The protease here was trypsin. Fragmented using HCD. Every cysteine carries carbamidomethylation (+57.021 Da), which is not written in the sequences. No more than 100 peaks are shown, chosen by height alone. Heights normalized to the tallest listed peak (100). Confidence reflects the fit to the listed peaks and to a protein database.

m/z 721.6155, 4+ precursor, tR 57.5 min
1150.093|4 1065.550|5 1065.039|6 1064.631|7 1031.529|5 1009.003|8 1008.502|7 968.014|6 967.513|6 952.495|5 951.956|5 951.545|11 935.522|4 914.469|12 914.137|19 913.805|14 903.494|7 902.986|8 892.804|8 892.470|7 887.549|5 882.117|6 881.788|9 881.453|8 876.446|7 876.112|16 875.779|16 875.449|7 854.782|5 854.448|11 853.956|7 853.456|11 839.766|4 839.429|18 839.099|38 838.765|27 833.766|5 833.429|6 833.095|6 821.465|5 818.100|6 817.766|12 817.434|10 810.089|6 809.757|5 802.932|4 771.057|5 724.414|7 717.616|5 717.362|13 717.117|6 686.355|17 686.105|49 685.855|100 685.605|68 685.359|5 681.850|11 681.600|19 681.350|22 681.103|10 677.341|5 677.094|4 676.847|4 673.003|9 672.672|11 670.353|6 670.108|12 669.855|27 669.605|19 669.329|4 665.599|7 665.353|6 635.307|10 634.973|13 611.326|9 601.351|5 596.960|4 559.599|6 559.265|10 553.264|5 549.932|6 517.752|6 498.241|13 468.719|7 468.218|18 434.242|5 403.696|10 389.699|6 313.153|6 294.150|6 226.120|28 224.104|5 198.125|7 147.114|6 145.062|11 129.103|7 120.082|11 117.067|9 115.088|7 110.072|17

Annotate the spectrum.
y1 +K (147.114) | y2 +M(+15.99) (294.150) | y4 +GF (498.241) | y5 +L (611.326) | y6 +L (724.414) | y8 +NL (951.545) | y9 +L (1064.631) | y10²⁺ +H (601.351) | y14²⁺ (802.932) | y15²⁺ +T (853.456) | y16²⁺ +V (902.986) | y17²⁺ +E (967.513) | y21³⁺ (809.757) | y22³⁺ +S (838.765) | y23³⁺ +Q (881.453) | y24³⁺ +P (913.805) | y24⁴⁺ (685.605) | b2 +GS (145.062) | y1-H2O (129.103) | y4-CH4SO (434.242) | b3-H2O (224.104) | a2 (117.067) | prec-H2O⁴⁺ (717.117) | prec-NH3⁴⁺ (717.362) | internal SPQ (313.153) | internal PQSVQE (669.329) | immonium H (110.072) | immonium F (120.082) | y24⁴⁺ iso1 (685.855) | y24⁴⁺ iso2 (686.105) | y24⁴⁺ iso3 (686.355) | prec-NH3⁴⁺ iso1 (717.616) | y21³⁺ iso1 (810.089) | y22³⁺ iso1 (839.099) | y22³⁺ iso2 (839.429) | y22³⁺ iso3 (839.766) | y15²⁺ iso1 (853.956) | y23³⁺ iso1 (881.788) | y23³⁺ iso2 (882.117) | y16²⁺ iso1 (903.494) | y24³⁺ iso1 (914.137) | y24³⁺ iso2 (914.469) | y17²⁺ iso1 (968.014)

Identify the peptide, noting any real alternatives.
GSPQSVQEHEVTSQTSHLNLLLGFM(+15.99)K, 0.99